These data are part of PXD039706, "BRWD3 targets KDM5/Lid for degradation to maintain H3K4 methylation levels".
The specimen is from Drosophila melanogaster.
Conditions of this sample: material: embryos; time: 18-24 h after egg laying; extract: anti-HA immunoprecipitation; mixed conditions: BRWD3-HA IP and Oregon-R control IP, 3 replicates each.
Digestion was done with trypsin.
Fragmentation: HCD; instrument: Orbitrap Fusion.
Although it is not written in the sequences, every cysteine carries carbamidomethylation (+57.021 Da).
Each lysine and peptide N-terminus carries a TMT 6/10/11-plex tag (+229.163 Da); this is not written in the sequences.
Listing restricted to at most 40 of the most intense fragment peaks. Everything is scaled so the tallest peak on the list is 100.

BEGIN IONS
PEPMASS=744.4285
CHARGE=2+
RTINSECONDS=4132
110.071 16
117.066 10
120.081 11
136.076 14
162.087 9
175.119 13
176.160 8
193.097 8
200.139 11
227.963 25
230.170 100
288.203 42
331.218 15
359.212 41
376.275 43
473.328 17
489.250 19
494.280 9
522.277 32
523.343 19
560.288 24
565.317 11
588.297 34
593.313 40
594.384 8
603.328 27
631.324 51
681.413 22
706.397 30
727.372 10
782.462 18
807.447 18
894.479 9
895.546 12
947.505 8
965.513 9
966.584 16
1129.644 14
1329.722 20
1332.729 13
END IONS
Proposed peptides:
* EYALTSAFK, 0.99
Molecular formula: C64[13C]8H112N12[15N]2O19; Monoisotopic mass: 1486.8437 Da; Bond coverage: 8 of 8; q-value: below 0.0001; Species: Drosophila melanogaster; Residues the ladder does not order: none
Peaks accounted for: F immonium (120.081) | Y immonium (136.076) | tag ion (230.170) | a1 (331.218) | b1 (359.212) | y1 (376.275) | a2 (494.280) | b2 (522.277) | y2 (523.343) | b3 (593.313) | y3 (594.384) | y4 (681.413) | b4 (706.397) | y5 (782.462) | b5 (807.447) | b6 (894.479) | y6 (895.546) | b7-H2O (947.505) | b7 (965.513) | y7 (966.584) | y8 (1129.644)